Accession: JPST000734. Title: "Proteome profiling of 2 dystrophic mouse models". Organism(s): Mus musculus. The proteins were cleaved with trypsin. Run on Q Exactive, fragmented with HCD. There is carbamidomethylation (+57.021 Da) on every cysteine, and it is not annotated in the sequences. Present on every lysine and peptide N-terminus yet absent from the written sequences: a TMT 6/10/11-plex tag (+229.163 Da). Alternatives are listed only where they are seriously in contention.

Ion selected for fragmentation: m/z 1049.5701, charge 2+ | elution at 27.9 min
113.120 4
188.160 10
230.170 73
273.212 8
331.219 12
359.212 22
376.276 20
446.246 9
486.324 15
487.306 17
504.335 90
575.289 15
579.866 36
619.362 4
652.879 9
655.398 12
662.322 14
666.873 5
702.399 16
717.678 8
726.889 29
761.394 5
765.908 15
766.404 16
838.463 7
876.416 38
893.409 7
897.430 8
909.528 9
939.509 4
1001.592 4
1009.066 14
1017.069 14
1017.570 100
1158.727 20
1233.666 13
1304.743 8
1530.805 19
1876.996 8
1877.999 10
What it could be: {"ESESVDKVM[Oxidation]DQK": "very strong, 99%"}
Elemental formula: C80[13C]12H155N18[15N]3O31S
Share of listed intensity explained: 70%
Cleavages seen: 11 of 11
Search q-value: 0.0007
Protein: Heterogeneous nuclear ribonucleoprotein D0 (Hnrnpd, Q60668)
Position in protein: 147-158
Residues whose order the peaks leave open: none
Annotated peaks: {"y1": 376.276, "y2": 504.335, "y3": 619.362, "y4": 766.404, "b1": 359.212, "b2": 446.246, "b3": 575.289, "b4": 662.322, "b5": 761.394, "b6": 876.416, "b7": 1233.666, "b8^2+": 666.873, "y2-H2O": 486.324, "y2-NH3": 487.306, "y4-CH4SO": 702.399, "y6-CH4SO": 1158.727, "b10-CH4SO": 1530.805, "a1": 331.219, "parent-CH4SO^2+": 1017.570, "intact tag": 230.170}